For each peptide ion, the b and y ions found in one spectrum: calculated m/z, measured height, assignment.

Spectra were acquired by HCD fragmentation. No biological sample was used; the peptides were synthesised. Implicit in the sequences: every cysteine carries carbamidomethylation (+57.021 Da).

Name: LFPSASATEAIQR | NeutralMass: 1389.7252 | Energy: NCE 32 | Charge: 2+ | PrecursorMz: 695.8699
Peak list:
1) 175.119 (80) [y1]
2) 261.160 (130) [b2]
3) 303.178 (70) [y2]
4) 416.262 (50) [y3]
5) 487.299 (180) [y4]
6) 565.794 (1000) [y11^2]
7) 616.341 (170) [y5]
8) 639.328 (70) [y12^2]
9) 717.389 (450) [y6]
10) 788.426 (310) [y7]
11) 875.458 (580) [y8]
12) 946.495 (530) [y9]
13) 1033.527 (620) [y10]
14) 1130.580 (710) [y11]

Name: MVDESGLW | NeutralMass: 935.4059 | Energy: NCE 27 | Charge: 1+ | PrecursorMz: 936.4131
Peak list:
1) 205.097 (548) [y1]
2) 231.116 (512) [b2]
3) 318.181 (619) [y2]
4) 346.143 (500) [b3]
5) 462.235 (417) [y4]
6) 475.186 (726) [b4]
7) 562.218 (405) [b5]
8) 619.239 (1000) [b6]
9) 732.323 (929) [b7]

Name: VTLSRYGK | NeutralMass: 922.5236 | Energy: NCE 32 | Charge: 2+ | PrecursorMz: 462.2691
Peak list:
1) 147.113 (260) [y1]
2) 201.123 (340) [b2]
3) 204.134 (50) [y2]
4) 362.211 (200) [y6^2]
5) 367.198 (30) [y3]
6) 412.735 (360) [y7^2]
7) 523.299 (60) [y4]
8) 557.341 (30) [b5]
9) 610.331 (510) [y5]
10) 723.415 (1000) [y6]
11) 777.425 (50) [b7]
12) 824.462 (720) [y7]

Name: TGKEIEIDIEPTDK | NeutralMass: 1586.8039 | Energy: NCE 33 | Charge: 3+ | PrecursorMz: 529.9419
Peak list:
1) 147.113 (100) [y1]
2) 159.076 (20) [b2]
3) 230.624 (50) [y4^2]
4) 262.140 (170) [y2]
5) 287.171 (60) [b3]
6) 329.674 (60) [b6^2]
7) 351.687 (20) [y6^2]
8) 363.187 (100) [y3]
9) 386.216 (10) [b7^2]
10) 416.214 (160) [b4]
11) 443.729 (110) [b8^2]
12) 460.240 (1000) [y4]
13) 500.271 (40) [b9^2]
14) 589.283 (280) [y5]
15) 613.319 (20) [b11^2]
16) 658.341 (510) [b6]
17) 702.367 (220) [y6]
18) 771.425 (50) [b7]
19) 817.394 (390) [y7]
20) 886.452 (260) [b8]
21) 930.478 (60) [y8]
22) 999.536 (20) [b9]

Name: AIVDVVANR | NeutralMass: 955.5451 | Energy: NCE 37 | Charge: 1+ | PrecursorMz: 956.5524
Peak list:
1) 175.119 (450) [y1]
2) 185.128 (540) [b2]
3) 284.197 (140) [b3]
4) 289.162 (100) [y2]
5) 360.199 (120) [y3]
6) 399.224 (830) [b4]
7) 459.267 (90) [y4]
8) 498.292 (320) [b5]
9) 558.336 (1000) [y5]
10) 597.361 (50) [b6]
11) 673.363 (50) [y6]
12) 772.431 (30) [y7]